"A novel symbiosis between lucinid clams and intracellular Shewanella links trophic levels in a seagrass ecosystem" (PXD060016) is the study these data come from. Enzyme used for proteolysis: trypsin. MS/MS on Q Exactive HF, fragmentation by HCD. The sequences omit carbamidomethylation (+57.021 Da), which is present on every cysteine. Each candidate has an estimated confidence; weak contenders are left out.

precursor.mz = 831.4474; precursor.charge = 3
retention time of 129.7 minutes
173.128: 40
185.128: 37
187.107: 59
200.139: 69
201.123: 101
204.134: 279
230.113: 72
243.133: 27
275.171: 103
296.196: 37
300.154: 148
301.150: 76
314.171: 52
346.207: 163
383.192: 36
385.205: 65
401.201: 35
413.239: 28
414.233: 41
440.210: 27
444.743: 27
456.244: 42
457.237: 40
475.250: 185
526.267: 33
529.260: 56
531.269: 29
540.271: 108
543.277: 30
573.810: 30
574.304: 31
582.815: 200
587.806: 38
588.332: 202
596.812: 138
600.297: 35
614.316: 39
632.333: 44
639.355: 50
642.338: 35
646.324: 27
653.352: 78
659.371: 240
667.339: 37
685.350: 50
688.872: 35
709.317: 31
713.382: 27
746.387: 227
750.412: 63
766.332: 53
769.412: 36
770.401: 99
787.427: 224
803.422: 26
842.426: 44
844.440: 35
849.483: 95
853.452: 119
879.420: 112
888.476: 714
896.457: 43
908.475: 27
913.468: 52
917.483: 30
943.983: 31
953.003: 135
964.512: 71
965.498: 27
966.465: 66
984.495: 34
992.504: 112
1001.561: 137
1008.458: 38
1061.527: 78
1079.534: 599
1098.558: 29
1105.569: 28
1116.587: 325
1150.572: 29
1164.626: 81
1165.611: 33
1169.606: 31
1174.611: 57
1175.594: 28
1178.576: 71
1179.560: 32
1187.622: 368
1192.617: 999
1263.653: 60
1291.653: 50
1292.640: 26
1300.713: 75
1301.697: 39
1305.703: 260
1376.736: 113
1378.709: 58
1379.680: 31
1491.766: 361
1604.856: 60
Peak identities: 204.134 = y2 +KG, 275.171 = y3 +A, 346.207 = y4 +A, 475.250 = y5 +E, 588.332 = y6 +L, 659.371 = y7 +A, 787.427 = y8 +Q, 888.476 = y9 +T, 444.743 = y9^2+, 1001.561 = y10 +I, 1116.587 = y11 +D, 1187.622 = y12 +A, 1300.713 = y13 +I, 201.123 = b2 +LS, 750.412 = b7, 849.483 = b8 +V, 964.512 = b9 +D, 1079.534 = b10 +D, 540.271 = b10^2+, 1192.617 = b11 +I, 596.812 = b11^2+, 1305.703 = b12 +I, 653.352 = b12^2+, 1376.736 = b13 +A, 688.872 = b13^2+, 1491.766 = b14 +D, 746.387 = b14^2+, 1604.856 = b15 +I, 853.452 = b16^2+ +T, 917.483 = b17^2+ +Q, 953.003 = b18^2+ +A, 187.107 = y2-NH3, 457.237 = y5-H2O, 642.338 = y7-NH3, 769.412 = y8-H2O, 770.401 = y8-NH3, 1169.606 = y12-H2O, 296.196 = b3-H2O, 1061.527 = b10-H2O, 531.269 = b10-H2O^2+, 1174.611 = b11-H2O, 587.806 = b11-H2O^2+, 844.440 = b16-H2O^2+, 908.475 = b17-H2O^2+, 173.128 = a2, 1164.626 = a11, 185.128 = internal IA, 200.139 = internal AK, 230.113 = internal TQ, 243.133 = internal IE, 300.154 = internal GIE, 301.150 = internal TQA, 314.171 = internal ALE, 385.205 = internal ALEA, 401.201 = internal ADIT, 413.239 = internal IGIE, 414.233 = internal ITQA
Assignment: LSIGIEHVDDIIADITQALEAAKG
Certainty: 99%
Monoisotopic mass: 2491.3170 Da
Intensity explained: 80%
Observed mass: 2491.320 Da